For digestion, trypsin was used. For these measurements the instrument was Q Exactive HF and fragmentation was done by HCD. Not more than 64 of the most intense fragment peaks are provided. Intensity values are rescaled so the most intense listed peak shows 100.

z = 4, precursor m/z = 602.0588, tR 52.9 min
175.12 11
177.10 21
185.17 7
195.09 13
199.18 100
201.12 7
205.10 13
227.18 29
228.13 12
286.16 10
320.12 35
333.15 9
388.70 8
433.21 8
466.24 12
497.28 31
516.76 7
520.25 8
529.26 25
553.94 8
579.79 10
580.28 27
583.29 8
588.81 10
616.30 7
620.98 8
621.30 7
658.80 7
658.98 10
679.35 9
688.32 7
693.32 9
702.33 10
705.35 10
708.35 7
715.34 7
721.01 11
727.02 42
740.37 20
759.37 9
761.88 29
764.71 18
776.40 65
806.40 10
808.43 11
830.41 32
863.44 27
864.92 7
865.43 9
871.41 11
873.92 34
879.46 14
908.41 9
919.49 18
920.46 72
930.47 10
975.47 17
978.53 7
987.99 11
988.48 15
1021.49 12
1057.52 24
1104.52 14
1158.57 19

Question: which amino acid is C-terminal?
Arginine, symbol R.

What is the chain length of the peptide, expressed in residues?
A total of 23 residues.

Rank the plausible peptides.
ILGFDLSHGGHLTHGSPVNFSGR 99%

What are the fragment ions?
175.12 is y1 +R; 466.24 is y4 +FSG; 580.28 is y5 +N; 679.35 is y6 +V; 776.40 is y7 +P; 388.70 is y7^2+; 863.44 is y8 +S; 920.46 is y9 +G; 1057.52 is y10 +H; 529.26 is y10^2+; 1158.57 is y11 +T; 579.79 is y11^2+; 761.88 is y15^2+; 830.41 is y16^2+ +H; 553.94 is y16^3+; 873.92 is y17^2+ +S; 930.47 is y18^2+ +L; 987.99 is y19^2+ +D; 658.98 is y19^3+; 727.02 is y21^3+ +GF; 764.71 is y22^3+ +L; 227.18 is b2 +IL; 759.37 is y7-NH3; 864.92 is y17-H2O^2+; 806.40 is b16-H2O^2+; 199.18 is a2; 177.10 is internal GF-CO; 195.09 is internal HG; 201.12 is internal LS; 205.10 is internal GF; 320.12 is internal GFD; 433.21 is internal LGFD; 865.43 is y17-H2O^2+ 13C; 988.48 is y19^2+ 13C

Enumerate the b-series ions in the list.
b2.

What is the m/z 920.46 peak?
The signal at m/z 920.46 is annotated y9: the last 9 residues (GSPVNFSGR), charge 1+.

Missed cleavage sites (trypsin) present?
Zero missed sites.

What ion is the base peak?
m/z: 199.18 | Ion: a2 | Description: the first 2 residues (IL), charge 1+, minus CO